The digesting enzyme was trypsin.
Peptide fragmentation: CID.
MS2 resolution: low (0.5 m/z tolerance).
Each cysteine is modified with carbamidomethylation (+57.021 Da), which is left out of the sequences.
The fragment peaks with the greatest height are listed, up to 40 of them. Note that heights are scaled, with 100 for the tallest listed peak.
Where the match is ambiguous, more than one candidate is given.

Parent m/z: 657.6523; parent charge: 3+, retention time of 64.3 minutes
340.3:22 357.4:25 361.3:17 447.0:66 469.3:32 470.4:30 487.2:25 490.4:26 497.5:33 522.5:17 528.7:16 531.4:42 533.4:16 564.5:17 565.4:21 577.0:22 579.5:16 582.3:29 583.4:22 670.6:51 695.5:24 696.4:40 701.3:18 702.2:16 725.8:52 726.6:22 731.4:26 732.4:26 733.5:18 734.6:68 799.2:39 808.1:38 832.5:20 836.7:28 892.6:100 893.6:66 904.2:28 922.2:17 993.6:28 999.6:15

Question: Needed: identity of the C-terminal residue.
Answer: K, that is, lysine.

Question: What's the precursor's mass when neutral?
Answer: By the relation M = (m/z − 1.00728) × 3, M is 1969.935 Da.

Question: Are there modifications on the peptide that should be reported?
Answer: Yes, list oxidation on M6.

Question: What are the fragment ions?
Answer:
357.4,y3 +PIK
470.4,y4 +L
892.6,y8
447.0,y8++
993.6,y9 +T
497.5,y9++
670.6,y12++ +SMQ
734.6,y13++ +Q
836.7,y15++ +GM(ox)
577.0,y16+++ +G
922.2,y18++ +GG
487.2,b6-NH3
701.3,b8-H2O
531.4,b11-H2O++
340.3,y3-NH3 or b5-NH3
808.1,y14++ or b16++

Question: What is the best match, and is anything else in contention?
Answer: QGGGGM(ox)QSMQTPTSHLPIK
Estimated confidence: firm